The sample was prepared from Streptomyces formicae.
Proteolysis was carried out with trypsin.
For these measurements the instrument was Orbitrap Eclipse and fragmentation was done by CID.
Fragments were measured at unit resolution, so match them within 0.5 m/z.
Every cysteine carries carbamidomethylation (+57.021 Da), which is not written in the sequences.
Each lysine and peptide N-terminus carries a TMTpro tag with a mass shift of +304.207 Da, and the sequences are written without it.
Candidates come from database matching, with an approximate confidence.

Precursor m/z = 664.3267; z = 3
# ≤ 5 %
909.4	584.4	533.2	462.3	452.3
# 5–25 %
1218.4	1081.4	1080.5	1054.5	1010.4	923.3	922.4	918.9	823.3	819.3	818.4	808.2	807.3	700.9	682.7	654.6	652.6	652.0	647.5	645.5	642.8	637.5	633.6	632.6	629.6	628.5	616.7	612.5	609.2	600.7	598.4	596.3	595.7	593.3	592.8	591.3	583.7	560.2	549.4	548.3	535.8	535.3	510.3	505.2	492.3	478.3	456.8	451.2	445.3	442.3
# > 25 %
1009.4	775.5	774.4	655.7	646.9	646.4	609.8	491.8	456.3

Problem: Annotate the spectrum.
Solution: y4-NH3 (445.3), b5^2+ (456.3), y4 (462.3), b6^2+ (491.8), y9^2+ (505.2), b7^2+ (535.3), b2 (548.3), y5 (591.3), b8^2+ (592.8), y11^2+ (609.2), b10^2+ (700.9), b4 (774.4), b4 M+1 (775.5), y7 (807.3), y7 M+1 (808.2), b14^2+ (909.4), y8 (922.4), y8 M+1 (923.3), y9 (1009.4), y9 M+1 (1010.4), y10 (1080.5)

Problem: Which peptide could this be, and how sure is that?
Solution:
* ENLIHASDSEESAER, probability 99%

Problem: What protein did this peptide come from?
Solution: Nucleoside diphosphate kinase (ndk, A0A291Q8J3), residues 113 to 127.

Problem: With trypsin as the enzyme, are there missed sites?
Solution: No.

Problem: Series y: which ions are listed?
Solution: y4, y5, y7, y8, y9, y10 and y11.

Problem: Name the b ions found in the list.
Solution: b2, b4, b5, b6, b7, b8, b10 and b14.